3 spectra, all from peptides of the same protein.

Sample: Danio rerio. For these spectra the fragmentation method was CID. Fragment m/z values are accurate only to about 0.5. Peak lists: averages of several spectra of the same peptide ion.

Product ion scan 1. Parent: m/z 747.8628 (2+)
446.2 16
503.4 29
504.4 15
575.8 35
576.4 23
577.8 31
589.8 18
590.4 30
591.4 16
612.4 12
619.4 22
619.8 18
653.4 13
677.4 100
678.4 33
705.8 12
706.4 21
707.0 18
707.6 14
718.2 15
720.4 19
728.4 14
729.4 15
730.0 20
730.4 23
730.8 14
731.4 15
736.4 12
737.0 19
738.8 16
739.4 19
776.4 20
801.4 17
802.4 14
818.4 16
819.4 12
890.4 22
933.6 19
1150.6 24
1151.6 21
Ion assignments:
mz,ion
446.2,y4
503.4,y5 +G
590.4,y6 +S
677.4,y7 +S
776.4,y8 +V
890.4,y9 +N
1150.6,y11 +PY
575.8,y11(2+)
619.4,y12(2+) +S
818.4,b8
801.4,b8-17
738.8,prec-18(2+)
678.4,y7 13C
1151.6,y11 13C
Ranking: {"GISSPYNVSSGPSSR": "almost certain, 99%"}

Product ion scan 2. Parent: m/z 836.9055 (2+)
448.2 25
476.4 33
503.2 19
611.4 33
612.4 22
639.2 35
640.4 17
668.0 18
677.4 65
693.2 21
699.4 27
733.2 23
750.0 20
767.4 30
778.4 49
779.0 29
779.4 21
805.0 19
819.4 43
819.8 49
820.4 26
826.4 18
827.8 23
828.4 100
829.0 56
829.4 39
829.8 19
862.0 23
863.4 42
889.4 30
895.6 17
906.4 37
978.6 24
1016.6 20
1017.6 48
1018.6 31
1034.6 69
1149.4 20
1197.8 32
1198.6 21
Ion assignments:
mz,ion
503.2,y4
677.4,y6 +SS
778.4,y7 +T
906.4,y8 +Q
1034.6,y9 +Q
1197.8,y10 +Y
668.0,y11(2+) +H
476.4,b4
639.2,b5 +Y
767.4,b6 +Q
895.6,b7 +Q
750.0,b13(2+)
889.4,y8-17
1016.6,y9-18
978.6,b8-18
448.2,a4 or b7(2+)
827.8,prec-18(2+)
Ranking: {"Q(-17.03)LNHYQQTSSTINR": "almost certain, 99%"}

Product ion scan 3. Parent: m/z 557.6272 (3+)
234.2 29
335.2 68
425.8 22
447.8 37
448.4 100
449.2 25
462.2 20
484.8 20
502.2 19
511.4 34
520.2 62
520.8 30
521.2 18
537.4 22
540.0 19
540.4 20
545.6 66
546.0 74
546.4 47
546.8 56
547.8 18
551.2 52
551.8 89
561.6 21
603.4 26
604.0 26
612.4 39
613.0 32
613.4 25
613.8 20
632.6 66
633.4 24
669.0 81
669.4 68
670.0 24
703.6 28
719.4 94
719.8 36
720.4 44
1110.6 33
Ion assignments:
mz,ion
234.2,y2 +SK
335.2,y3 +T
448.4,y4 +I
561.6,y5 +L
632.6,y6 +A
703.6,y7 +A
425.8,y8(2+) +F
484.8,b9(2+)
520.2,b10(2+) +A
1110.6,b11 +A
612.4,b12(2+) +L
669.0,b13(2+) +I
719.4,b14(2+) +T
511.4,b10-18(2+)
603.4,b12-18(2+)
551.8,prec-18(3+)
449.2,y4 13C
633.4,y6 13C
Ranking: {"AGTM(+15.99)TLTEFAALITSK": "almost certain, 99%"}

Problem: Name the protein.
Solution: Desmoplakin-A (dspa, A0A8M2BID5).